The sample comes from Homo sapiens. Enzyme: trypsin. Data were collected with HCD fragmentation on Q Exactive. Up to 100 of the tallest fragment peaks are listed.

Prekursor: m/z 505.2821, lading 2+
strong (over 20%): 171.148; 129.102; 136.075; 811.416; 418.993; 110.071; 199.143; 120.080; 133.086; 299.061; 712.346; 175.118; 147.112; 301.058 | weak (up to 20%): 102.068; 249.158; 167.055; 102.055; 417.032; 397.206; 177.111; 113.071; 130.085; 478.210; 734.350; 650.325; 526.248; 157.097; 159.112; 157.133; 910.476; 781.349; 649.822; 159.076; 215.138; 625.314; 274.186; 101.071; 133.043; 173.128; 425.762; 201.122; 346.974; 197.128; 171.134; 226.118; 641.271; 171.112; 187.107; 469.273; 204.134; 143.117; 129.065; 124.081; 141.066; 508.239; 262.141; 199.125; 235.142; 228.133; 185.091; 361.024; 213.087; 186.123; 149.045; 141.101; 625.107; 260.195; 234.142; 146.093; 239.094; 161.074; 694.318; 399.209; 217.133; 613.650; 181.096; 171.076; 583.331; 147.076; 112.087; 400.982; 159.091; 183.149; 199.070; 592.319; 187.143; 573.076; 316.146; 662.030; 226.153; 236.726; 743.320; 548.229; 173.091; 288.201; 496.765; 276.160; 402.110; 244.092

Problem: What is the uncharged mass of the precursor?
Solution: Computed: 1008.550 Da. Method: (m/z − 1.00728) × 2.

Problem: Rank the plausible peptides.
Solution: VVVSVEYSK
Estimated confidence: firm, 99%
Next best: -

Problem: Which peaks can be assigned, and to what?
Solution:
mz,ion
171.148,a2+
129.102,y1-H2O+
136.075,Imm-Y
811.416,y7+
199.143,b2+
712.346,y6+
147.112,y1+
102.055,Imm-E
397.206,y3+
130.085,y1-NH3+
526.248,y4+
910.476,y8+
625.314,y5+
508.239,y4-H2O+
234.142,y2+
316.146,internal SVE
496.765,parent-NH3++

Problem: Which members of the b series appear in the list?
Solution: b2.